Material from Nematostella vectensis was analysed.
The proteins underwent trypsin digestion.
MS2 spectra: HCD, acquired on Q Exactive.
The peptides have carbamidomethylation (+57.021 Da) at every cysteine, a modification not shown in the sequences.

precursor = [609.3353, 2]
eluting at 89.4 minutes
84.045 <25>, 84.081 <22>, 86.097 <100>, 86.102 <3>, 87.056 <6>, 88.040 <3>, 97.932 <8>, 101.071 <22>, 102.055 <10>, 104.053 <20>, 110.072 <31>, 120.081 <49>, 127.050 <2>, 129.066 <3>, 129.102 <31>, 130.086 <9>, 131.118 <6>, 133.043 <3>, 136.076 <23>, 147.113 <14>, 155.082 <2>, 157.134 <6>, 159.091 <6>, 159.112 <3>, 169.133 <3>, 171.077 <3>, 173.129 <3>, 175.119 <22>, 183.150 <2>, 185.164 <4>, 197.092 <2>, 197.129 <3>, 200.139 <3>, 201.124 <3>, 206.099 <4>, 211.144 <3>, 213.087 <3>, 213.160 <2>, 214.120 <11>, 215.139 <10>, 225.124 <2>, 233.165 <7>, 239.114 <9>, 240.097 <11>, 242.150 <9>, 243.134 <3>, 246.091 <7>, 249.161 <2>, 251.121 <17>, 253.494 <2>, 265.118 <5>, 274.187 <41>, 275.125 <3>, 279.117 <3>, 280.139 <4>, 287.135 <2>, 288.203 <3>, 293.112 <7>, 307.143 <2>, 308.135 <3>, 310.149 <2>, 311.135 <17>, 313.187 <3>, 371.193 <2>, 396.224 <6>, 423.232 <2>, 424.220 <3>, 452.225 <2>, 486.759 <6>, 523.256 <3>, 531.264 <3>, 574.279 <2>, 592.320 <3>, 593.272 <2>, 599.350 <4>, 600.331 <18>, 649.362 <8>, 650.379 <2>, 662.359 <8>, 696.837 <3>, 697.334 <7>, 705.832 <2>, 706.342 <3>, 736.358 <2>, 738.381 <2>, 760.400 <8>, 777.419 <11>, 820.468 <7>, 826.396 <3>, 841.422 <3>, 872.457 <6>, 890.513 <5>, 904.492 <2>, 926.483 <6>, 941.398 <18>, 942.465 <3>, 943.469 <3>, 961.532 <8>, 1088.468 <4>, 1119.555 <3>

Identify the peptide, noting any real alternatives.
QQAIQLFDVR [secure]

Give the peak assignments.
[(84.05, "Q-NH3 immonium"), (86.10, "L/I immonium"), (88.04, "D immonium"), (101.07, "a1+"), (120.08, "F immonium"), (175.12, "y1+"), (239.11, "b2-H2O+"), (240.10, "b2-NH3+"), (242.15, "IQ internal"), (274.19, "y2+"), (310.15, "b3-H2O+"), (311.14, "b3-NH3+"), (313.19, "QAI internal"), (423.23, "b4-H2O+"), (424.22, "b4-NH3+"), (600.33, "parent-H2O++"), (649.36, "y5+"), (760.40, "y6-NH3+"), (777.42, "y6+"), (890.51, "y7+"), (926.48, "b8-H2O+"), (961.53, "y8+")]

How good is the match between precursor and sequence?
m/z calculated: 609.3355. Resulting error: -0.3 ppm.